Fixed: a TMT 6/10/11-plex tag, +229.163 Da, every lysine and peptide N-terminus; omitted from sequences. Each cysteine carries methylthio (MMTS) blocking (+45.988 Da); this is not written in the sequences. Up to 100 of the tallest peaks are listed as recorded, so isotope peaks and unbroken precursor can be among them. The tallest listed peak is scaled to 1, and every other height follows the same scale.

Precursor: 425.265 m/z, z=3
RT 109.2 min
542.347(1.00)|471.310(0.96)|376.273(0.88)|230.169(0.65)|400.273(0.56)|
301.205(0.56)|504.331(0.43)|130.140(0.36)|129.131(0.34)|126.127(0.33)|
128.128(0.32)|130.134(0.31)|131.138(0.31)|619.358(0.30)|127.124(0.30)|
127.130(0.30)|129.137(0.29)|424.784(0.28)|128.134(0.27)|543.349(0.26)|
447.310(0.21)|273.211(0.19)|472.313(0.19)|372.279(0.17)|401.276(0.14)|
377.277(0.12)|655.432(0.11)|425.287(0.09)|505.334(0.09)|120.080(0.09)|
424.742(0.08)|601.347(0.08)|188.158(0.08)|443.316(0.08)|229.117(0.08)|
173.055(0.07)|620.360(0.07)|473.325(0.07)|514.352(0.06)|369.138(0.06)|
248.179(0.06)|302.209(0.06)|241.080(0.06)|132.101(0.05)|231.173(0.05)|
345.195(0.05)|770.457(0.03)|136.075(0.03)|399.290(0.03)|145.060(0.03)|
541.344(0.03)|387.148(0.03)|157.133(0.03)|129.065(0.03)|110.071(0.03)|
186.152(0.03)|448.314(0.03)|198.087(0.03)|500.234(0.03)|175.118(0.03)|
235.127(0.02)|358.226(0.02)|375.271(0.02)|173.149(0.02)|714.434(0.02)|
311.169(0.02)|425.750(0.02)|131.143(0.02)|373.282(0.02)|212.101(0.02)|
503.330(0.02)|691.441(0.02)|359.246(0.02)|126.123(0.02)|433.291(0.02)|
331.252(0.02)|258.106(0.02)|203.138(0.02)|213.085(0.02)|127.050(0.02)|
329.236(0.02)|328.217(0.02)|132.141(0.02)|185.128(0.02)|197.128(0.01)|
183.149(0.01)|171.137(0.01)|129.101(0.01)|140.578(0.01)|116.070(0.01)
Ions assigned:
376.273: y1 +K
447.310: y2 +A
504.331: y3 +G
619.358: y4 +D
301.205: b1 +A
400.273: b2 +V
471.310: b3 +A
542.347: b4 +A
655.432: b5 +L
770.457: b6 +D
359.246: y1-NH3
601.347: y4-H2O
714.434: y5-H2O
273.211: a1
372.279: a2
443.316: a3
514.352: a4
129.065: internal-GA
145.060: internal-DG-CO
157.133: internal-AL-CO
173.055: internal-DG
185.128: internal-AL
229.117: internal-LD
230.169: whole tag
126.123: reporter
126.127: reporter
127.124: reporter
127.130: reporter
128.128: reporter
128.134: reporter
129.131: reporter
129.137: reporter
130.134: reporter
130.140: reporter
131.138: reporter
131.143: reporter
132.141: reporter M+1
231.173: whole tag M+1
302.209: b1 M+1
373.282: a2 M+1
377.277: y1 M+1
401.276: b2 M+1
448.314: y2 M+1
472.313: b3 M+1
505.334: y3 M+1
543.349: b4 M+1
620.360: y4 M+1
Best candidate: AVAALDGAK
Confidence: almost certain
Modifications: only the fixed ones; Calculated monoisotopic mass: 1272.7807 Da; Share of listed intensity explained: 87%; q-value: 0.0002; Measured neutral mass: 1272.773 Da; Stretches of unproven order: none

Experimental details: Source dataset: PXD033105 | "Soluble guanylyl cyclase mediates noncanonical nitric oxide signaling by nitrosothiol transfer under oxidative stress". Organisms in this study: Mus musculus and Rattus norvegicus. Digestion protease: trypsin. These spectra were measured on Q Exactive HF.